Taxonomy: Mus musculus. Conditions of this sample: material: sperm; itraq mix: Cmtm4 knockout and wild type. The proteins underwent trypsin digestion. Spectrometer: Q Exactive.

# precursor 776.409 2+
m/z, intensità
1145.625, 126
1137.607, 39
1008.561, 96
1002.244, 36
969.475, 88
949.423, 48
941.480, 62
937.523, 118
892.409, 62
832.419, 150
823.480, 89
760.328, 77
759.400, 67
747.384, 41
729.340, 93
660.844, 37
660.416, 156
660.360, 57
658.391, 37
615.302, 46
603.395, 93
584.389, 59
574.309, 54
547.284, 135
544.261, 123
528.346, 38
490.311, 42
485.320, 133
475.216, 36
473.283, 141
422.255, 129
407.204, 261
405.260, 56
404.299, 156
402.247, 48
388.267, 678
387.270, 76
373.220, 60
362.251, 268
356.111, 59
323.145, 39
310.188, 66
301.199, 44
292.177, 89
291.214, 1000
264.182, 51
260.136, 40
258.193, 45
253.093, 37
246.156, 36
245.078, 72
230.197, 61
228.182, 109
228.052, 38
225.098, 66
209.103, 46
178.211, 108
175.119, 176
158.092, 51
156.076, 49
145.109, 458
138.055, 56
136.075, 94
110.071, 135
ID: [iTRAQ4plex]-FN[Deamidated]HANYGLQAK[iTRAQ4plex] (confidence 0.99)
Modified residues: an iTRAQ 4-plex tag on the N-terminus, deamidation on N2 and an iTRAQ 4-plex tag on K11 | Calculated mass: 1550.8085 Da | Share of listed intensity explained: 53% | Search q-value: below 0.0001 | Species: Mus musculus | Order not shown by the fragments: none
Fragment annotation: 110.071 (imm. H) | 136.075 (imm. Y) | 145.109 (intact tag) | 209.103 (internal HA) | 225.098 (internal N[Deamidated]H-CO) | 253.093 (internal N[Deamidated]H) | 264.182 (a(1)) | 291.214 (y(1)) | 292.177 (b(1)) | 323.145 (internal HAN) | 362.251 (y(2)) | 407.204 (b(2)) | 473.283 (y(3)-NH3) | 475.216 (b(7)++) | 490.311 (y(3)) | 544.261 (b(3)) | 603.395 (y(4)) | 615.302 (b(4)) | 660.416 (y(5)) | 729.340 (b(5)) | 823.480 (y(6)) | 892.409 (b(6)) | 937.523 (y(7)) | 949.423 (b(7)) | 1008.561 (y(8)) | 1145.625 (y(9))